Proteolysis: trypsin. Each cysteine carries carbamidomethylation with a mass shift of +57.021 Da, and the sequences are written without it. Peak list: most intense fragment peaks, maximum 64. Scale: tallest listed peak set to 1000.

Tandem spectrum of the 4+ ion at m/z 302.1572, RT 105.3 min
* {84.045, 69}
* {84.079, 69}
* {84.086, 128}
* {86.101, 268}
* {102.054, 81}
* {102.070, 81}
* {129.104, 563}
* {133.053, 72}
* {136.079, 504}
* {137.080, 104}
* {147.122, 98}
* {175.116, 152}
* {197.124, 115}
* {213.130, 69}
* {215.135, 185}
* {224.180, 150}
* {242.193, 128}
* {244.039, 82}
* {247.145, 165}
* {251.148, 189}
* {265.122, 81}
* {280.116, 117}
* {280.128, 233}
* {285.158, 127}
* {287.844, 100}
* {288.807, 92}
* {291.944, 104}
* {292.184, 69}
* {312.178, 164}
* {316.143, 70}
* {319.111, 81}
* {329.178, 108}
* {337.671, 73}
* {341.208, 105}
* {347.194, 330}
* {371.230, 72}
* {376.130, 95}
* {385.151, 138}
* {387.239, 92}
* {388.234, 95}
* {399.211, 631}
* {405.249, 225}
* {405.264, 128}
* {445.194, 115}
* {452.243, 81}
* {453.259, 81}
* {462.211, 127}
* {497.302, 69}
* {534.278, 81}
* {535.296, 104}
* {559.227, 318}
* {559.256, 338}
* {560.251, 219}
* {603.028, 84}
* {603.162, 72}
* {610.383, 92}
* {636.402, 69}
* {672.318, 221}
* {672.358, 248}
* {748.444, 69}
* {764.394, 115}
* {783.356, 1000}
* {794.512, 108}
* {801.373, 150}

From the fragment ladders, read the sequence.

The precursor ion at m/z 302.1572 carries charge 4+, so its neutral mass is 1204.600 Da.

y-ion series, C-terminus onward, starting at 19.018 (water plus a proton):
y1 175.116: +156.098 = R
y2 312.178: +137.062 = H
y3 399.211: +87.033 = S
y4 559.227: +160.016 = C(+57.02)
y5 672.318: +113.091 = L/I
y6 801.373: +129.055 = E
Beyond the last y ion, up to the whole peptide (MH+): 404.23 = a stretch of undetermined residues

With a proton (1.007) as the starting point, the b ladder from the N-terminus reads:
b2 242.193: +241.186 = maybe K + L/I; order not shown
b3 405.249: +163.056 = Y
b4 534.278: +129.029 = E

Result: (241.186 Da)YELCSHR, incomplete where a mass is shown. L stands for leucine or isoleucine, which have the same mass.

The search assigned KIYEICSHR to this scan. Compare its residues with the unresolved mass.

The gap of 241.186 is KI, calculated 241.179.
Total: 1204.602 Da calculated, 1204.600 Da from the precursor.

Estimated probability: 0.99
Labelled peaks: 84.045 immonium E-H2O; 84.079 immonium K-NH3; 102.054 immonium E; 175.116 y1; 224.180 b2-H2O; 242.193 b2; 280.128 y4++; 312.178 y2; 387.239 b3-H2O; 388.234 b3-NH3; 399.211 y3; 405.249 b3; 534.278 b4; 559.227 y4; 672.318 y5; 783.356 y6-H2O; 801.373 y6